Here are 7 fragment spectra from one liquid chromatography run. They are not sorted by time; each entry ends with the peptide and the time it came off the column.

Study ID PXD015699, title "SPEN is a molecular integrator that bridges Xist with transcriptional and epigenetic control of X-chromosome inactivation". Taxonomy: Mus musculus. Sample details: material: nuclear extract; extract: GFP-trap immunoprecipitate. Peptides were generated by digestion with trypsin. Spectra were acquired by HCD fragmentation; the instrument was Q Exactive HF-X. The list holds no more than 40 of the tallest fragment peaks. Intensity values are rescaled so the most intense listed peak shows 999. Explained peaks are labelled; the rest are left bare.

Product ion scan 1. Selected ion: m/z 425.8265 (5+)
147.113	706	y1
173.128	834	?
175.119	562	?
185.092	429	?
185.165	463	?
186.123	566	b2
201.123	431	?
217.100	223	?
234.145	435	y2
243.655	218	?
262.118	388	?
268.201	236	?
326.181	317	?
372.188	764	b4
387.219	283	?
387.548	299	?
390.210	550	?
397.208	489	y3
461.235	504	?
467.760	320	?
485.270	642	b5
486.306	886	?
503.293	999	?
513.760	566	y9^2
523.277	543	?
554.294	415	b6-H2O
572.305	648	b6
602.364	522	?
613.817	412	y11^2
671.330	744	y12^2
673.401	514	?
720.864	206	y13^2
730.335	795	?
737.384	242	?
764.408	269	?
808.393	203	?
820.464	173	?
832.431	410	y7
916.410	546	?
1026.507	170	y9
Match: KGADLSLVDSLGHNALHYSK
Certainty: confident
Elution time: 52.6 minutes

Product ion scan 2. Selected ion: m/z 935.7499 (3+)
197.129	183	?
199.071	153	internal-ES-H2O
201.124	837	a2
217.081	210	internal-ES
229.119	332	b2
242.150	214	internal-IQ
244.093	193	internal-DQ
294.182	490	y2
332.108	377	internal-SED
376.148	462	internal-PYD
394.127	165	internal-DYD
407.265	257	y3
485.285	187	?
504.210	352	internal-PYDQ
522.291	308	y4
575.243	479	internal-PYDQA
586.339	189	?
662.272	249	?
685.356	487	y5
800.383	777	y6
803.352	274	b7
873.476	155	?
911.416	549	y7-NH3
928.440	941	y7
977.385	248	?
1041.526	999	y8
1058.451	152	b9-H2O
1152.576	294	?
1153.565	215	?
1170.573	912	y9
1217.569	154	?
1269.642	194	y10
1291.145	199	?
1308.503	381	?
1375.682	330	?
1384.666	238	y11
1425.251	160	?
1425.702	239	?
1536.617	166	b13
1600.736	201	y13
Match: DLPYDQASWESEDVEIQDYDLFK
Certainty: confident
Elution time: 100.4 minutes

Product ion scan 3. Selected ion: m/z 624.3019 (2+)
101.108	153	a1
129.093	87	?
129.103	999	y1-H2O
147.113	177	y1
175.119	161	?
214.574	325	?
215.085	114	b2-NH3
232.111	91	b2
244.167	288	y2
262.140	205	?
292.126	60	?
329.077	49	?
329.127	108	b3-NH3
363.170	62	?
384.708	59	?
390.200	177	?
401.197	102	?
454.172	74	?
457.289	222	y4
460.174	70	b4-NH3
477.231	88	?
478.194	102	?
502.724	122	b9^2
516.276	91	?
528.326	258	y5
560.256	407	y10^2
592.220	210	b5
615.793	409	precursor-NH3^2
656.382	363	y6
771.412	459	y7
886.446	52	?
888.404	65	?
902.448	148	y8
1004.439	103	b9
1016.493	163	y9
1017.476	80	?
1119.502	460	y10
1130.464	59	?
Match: KCNMDQAGRPK
Certainty: confident
Elution time: 16.6 minutes

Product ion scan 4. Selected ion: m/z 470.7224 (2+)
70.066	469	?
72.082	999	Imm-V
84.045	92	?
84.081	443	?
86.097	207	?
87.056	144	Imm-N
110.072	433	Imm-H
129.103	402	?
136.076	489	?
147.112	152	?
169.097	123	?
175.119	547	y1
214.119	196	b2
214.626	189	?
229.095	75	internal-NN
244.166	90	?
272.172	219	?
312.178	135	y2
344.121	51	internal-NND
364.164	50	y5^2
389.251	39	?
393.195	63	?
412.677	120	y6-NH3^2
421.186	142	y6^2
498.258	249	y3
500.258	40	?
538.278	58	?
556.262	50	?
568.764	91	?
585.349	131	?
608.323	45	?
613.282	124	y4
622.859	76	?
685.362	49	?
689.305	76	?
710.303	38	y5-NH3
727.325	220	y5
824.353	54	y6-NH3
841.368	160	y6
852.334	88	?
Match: VNNDWHR
Certainty: confident
Elution time: 19.6 minutes

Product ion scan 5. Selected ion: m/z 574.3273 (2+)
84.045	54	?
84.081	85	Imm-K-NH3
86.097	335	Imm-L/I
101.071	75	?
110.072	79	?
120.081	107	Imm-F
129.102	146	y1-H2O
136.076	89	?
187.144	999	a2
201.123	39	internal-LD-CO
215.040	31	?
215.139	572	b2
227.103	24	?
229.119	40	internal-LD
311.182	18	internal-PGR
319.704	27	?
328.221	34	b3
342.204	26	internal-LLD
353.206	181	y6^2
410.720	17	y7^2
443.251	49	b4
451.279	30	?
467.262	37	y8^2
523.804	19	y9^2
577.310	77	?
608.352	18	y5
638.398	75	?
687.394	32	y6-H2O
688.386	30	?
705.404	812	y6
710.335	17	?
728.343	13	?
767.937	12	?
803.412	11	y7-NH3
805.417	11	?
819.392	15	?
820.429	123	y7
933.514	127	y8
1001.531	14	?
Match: TLLDPGRFTK
Certainty: confident
Elution time: 45.1 minutes

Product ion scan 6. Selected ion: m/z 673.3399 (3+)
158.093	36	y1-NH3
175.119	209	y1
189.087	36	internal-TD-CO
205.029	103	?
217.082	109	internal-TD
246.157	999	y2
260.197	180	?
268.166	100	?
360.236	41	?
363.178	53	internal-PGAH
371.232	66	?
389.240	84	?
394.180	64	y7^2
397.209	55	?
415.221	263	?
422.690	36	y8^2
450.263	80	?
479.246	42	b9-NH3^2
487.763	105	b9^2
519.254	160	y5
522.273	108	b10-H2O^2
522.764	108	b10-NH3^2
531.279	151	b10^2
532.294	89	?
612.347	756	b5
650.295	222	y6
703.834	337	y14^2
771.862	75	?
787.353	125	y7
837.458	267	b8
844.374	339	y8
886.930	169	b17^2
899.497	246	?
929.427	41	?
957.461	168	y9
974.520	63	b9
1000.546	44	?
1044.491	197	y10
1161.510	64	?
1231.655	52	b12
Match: QIVRDPGAHSLGHMGTDAR
Certainty: confident
Elution time: 28.5 minutes

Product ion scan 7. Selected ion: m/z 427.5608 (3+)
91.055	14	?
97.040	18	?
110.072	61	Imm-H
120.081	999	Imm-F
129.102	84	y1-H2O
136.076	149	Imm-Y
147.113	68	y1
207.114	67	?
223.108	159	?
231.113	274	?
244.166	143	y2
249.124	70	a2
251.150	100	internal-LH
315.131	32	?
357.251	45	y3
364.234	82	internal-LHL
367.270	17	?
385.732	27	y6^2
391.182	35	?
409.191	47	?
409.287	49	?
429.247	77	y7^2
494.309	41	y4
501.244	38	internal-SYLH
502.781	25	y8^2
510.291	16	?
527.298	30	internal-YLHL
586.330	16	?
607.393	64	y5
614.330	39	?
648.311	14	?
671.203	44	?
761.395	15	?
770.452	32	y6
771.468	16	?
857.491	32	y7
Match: EFFSYLHLPK
Certainty: confident
Elution time: 66.1 minutes